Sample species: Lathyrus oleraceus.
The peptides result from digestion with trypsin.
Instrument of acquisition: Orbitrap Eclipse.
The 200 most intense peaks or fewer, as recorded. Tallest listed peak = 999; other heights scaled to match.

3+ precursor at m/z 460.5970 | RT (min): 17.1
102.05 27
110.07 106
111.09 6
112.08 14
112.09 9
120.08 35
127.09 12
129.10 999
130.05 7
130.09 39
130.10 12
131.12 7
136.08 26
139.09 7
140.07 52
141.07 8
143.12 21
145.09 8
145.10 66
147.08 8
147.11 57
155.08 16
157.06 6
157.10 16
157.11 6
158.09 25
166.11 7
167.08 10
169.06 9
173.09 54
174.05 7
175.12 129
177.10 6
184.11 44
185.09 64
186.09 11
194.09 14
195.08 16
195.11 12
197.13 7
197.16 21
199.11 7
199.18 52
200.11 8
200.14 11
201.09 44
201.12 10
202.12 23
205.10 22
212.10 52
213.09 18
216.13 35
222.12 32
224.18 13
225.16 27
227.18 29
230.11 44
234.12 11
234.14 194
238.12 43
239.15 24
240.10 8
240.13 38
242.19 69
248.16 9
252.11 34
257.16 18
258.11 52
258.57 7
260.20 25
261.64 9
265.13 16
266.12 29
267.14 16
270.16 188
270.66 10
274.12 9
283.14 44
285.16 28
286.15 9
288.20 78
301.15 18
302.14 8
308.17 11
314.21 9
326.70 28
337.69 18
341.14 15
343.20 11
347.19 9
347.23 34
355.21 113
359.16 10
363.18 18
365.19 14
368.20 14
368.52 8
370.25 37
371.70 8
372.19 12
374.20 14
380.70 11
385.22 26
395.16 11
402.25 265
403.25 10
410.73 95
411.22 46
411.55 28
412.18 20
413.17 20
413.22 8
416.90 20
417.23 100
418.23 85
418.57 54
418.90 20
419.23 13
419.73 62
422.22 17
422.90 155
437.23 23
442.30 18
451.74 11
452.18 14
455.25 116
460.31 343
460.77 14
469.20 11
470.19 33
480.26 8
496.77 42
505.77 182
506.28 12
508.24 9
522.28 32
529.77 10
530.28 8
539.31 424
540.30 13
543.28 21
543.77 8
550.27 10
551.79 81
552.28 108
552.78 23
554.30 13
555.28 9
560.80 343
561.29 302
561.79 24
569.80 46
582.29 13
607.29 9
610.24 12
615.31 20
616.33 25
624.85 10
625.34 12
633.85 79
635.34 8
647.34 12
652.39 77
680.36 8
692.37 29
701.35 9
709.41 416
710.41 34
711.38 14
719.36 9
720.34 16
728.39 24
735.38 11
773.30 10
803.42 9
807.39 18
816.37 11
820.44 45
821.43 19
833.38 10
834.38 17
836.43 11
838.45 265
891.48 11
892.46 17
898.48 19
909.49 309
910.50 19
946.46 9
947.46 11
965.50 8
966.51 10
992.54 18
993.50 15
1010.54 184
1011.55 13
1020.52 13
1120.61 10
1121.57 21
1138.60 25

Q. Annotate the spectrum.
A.
175.12	y1 +R
288.20	y2 +L
402.25	y3 +N
539.31	y4 +H
270.16	y4 2+
652.39	y5 +L
326.70	y5 2+
709.41	y6 +G
355.21	y6 2+
838.45	y7 +E
419.73	y7 2+
909.49	y8 +A
455.25	y8 2+
1010.54	y9 +T
505.77	y9 2+
1138.60	y10 +Q
569.80	y10 2+
633.85	y11 2+ +K
422.90	y11 3+
242.19	b2 +IK
370.25	b3 +Q
728.39	b7
157.11	y1-H2O
158.09	y1-NH3
385.22	y3-NH3
522.28	y4-NH3
261.64	y4-NH3 2+
820.44	y7-H2O
821.43	y7-NH3
410.73	y7-H2O 2+
891.48	y8-H2O
892.46	y8-NH3
496.77	y9-H2O 2+
1121.57	y10-NH3
560.80	y10-H2O 2+
561.29	y10-NH3 2+
624.85	y11-H2O 2+
625.34	y11-NH3 2+
224.18	b2-H2O
225.16	b2-NH3
711.38	b7-NH3
145.10	int(TA-CO)
155.08	int(TA-H2O)
173.09	int(TA)
201.09	int(AE)
202.12	int(QT-CO)
212.10	int(QT-H2O)
230.11	int(QT)
240.10	int(AEG-H2O)
252.11	int(HN)
257.16	int(KQ)
258.11	int(AEG)
283.14	int(QTA-H2O)
301.15	int(QTA)
308.17	int(GLH)
359.16	int(TAEG)
365.19	int(LHN)
422.22	int(GLHN)
102.05	imm. E
110.07	imm. H
112.09	imm. R-NH3
270.66	y4 2+ iso1
403.25	y3 iso1
411.22	y7-H2O 2+ iso1
506.28	y9 2+ iso1
561.79	y10-NH3 2+ iso1
910.50	y8 iso1
1011.55	y9 iso1

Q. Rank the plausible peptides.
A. IKQTAEGLHNLR
Certainty: secure, 99%
Not ruled out: none close